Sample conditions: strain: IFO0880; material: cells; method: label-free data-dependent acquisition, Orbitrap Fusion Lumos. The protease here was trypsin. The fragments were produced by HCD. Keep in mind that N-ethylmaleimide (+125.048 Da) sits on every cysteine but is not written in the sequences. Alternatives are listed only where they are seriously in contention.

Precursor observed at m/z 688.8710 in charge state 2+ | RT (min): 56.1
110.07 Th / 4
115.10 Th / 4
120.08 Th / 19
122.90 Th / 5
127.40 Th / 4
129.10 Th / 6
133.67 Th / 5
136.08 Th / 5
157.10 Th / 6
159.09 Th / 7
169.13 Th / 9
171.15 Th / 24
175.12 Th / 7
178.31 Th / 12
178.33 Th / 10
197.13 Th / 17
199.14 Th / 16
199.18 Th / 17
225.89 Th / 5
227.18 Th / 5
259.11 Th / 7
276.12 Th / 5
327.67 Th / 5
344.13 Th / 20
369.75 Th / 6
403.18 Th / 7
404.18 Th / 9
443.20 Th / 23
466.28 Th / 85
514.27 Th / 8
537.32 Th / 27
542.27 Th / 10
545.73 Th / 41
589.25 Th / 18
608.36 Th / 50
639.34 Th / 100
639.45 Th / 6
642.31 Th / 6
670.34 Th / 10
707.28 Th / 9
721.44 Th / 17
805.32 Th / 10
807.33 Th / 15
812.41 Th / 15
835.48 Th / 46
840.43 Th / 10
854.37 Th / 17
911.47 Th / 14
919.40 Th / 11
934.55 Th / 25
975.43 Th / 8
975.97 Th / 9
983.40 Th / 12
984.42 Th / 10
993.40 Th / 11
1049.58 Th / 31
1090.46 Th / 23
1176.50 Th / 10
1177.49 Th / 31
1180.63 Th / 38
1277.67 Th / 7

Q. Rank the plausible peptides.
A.
  VPMDVNLAAPPPR	99%

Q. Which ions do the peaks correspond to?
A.
175.12 y1
466.28 y4
537.32 y5
608.36 y6
721.44 y7
835.48 y8
934.55 y9
1049.58 y10
1180.63 y11
1277.67 y12
639.34 y12 2+
197.13 b2
443.20 b4
542.27 b5
840.43 b8
911.47 b9
169.13 a2
514.27 a5
344.13 internal PMD

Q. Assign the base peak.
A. The m/z 639.34 peak is y12 2+, meaning the last 12 residues (PMDVNLAAPPPR), charge 2+.

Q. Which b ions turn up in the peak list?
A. b2, b4, b5, b8 and b9.

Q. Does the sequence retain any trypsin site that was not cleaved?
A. None.

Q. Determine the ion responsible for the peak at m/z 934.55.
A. m/z 934.55 is due to y9, that is, the last 9 residues (VNLAAPPPR), charge 1+.